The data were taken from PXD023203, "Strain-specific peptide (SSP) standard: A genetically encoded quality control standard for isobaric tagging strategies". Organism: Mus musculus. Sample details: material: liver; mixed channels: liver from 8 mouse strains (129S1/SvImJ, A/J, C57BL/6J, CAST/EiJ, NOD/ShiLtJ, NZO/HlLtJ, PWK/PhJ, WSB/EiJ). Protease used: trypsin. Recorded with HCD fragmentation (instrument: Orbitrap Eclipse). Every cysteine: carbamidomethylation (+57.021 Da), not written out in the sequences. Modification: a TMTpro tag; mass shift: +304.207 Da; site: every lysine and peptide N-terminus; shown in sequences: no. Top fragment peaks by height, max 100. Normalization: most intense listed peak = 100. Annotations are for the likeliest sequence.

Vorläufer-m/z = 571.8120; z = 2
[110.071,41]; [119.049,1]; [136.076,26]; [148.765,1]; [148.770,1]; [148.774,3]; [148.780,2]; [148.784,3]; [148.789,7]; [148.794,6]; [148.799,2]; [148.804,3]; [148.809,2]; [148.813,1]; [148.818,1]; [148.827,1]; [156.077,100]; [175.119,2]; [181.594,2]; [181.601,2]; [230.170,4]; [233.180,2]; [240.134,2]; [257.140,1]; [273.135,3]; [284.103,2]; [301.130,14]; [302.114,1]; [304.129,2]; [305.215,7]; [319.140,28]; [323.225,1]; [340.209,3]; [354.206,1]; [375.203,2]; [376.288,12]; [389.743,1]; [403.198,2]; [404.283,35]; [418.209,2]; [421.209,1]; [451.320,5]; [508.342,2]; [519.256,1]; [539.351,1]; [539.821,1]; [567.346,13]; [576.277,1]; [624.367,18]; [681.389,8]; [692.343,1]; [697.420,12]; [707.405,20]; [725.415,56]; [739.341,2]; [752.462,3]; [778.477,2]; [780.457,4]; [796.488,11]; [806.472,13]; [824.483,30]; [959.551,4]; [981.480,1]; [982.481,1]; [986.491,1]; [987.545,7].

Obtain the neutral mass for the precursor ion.
1141.609 Da = 2 × (m/z − 1.00728).

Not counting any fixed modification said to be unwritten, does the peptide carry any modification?
No, nothing to report.

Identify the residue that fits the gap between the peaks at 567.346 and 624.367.
Difference 57.021, in line with glycine (G) (residue mass 57.021).

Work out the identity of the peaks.
y(1): 156.077
y(2): 319.140
y(3): 418.209
y(4): 519.256
y(5): 576.277
y(6): 739.341
b(1): 404.283
b(2): 567.346
b(3): 624.367
b(4): 725.415
b(5): 824.483
b(6): 987.545
y(2)-H2O: 301.130
b(4)-H2O: 707.405
b(5)-H2O: 806.472
a(1): 376.288
a(2): 539.351
a(4): 697.420
a(5): 796.488
a(6): 959.551
internal YGTV: 421.209
immonium H: 110.071
immonium Y: 136.076
cleaved tag: 305.215

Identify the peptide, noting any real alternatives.
  VYGTVYH (confidence 0.99)

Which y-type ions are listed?
y1, y2, y3, y4, y5 and y6.

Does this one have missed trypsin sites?
Count: 0.

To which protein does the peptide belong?
Glycine N-acyltransferase (Glyat, Q91XE0), residues 28 to 34.